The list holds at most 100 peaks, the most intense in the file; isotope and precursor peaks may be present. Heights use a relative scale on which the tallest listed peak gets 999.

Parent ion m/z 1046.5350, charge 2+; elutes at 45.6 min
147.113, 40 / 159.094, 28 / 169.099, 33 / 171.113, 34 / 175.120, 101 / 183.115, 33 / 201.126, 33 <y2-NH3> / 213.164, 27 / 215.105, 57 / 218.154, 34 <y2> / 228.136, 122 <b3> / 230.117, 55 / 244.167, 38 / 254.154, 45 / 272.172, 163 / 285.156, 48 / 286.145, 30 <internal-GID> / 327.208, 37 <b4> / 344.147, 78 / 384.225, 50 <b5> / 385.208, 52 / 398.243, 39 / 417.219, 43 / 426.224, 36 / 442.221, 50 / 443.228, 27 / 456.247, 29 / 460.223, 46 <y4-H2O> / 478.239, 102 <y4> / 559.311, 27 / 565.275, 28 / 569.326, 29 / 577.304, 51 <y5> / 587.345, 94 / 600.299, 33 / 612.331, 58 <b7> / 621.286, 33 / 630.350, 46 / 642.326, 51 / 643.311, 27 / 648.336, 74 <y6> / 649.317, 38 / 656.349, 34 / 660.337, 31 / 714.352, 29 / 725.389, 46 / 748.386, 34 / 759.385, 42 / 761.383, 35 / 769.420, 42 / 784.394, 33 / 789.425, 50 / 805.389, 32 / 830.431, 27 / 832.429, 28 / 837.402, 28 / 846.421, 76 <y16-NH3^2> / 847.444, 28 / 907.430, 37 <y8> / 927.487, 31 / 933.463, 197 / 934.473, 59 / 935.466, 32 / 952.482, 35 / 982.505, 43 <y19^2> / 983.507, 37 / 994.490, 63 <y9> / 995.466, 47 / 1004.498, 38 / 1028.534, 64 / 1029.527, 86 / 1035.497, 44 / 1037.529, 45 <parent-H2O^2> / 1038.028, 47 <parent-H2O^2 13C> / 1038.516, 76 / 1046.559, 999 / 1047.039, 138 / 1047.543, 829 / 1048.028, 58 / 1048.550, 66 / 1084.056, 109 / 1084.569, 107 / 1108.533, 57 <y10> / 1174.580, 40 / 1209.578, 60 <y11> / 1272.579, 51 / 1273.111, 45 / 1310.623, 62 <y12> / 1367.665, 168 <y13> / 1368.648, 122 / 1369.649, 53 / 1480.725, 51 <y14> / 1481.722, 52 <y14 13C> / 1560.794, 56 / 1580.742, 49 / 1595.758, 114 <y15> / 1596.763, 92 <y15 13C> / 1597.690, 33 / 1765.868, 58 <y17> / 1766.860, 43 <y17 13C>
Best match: GAVVGIDLGTTNSC[Carbamidomethyl]VAVMEGK[Methyl] [toss-up, 45%] / GAVVGIDLGTTNSC[Carbamidomethyl]VAVME[Methyl]GK [long shot, 30%]
Positional isomers that this scan does not fully resolve.

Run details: The sample was taken from Homo sapiens. Peptides were generated by digestion with trypsin. Fragmentation: HCD; instrument: Q Exactive HF.